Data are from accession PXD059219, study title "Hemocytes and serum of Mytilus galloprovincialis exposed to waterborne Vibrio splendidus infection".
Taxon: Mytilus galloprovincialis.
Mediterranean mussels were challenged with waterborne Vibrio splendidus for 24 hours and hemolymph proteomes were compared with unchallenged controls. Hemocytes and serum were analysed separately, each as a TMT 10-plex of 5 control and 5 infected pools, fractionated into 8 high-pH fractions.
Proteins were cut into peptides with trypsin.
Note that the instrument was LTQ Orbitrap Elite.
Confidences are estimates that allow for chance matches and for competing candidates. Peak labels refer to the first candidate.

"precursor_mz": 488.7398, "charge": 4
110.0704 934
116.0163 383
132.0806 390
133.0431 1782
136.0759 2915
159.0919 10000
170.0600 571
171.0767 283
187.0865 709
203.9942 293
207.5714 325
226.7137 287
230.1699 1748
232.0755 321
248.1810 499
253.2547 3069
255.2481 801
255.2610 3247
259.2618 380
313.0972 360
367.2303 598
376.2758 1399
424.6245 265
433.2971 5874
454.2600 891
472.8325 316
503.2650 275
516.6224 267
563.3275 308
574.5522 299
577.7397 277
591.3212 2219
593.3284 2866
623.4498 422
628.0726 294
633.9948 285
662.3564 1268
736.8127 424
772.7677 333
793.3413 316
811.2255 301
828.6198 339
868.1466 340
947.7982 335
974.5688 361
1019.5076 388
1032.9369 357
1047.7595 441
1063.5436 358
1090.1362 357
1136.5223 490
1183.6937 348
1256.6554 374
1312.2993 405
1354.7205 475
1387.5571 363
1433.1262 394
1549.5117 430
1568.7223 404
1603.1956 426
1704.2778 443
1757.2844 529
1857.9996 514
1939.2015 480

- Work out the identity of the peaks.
  110.07: imm. H, 133.04: imm. C(cam), 136.08: imm. Y, 159.09: imm. W, 230.17: cleaved tag, 232.08: int. AC(cam), 367.23: b1, 376.28: y1, 433.30: y2, 454.26: b2, 563.33: a3, 591.32: b3, 593.33: y3, 662.36: b4

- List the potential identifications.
  (tmt)-HSHAC(cam)TSYWC(cam)GK(tmt) (prob. 99%)

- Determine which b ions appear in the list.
  b1, b2, b3 and b4.

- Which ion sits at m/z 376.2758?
  m/z 376.2758 corresponds to y1, i.e. the last residue (K), charge 1+.

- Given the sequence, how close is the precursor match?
  Using the theoretical m/z of 488.7381, one obtains an error of +3.4 ppm.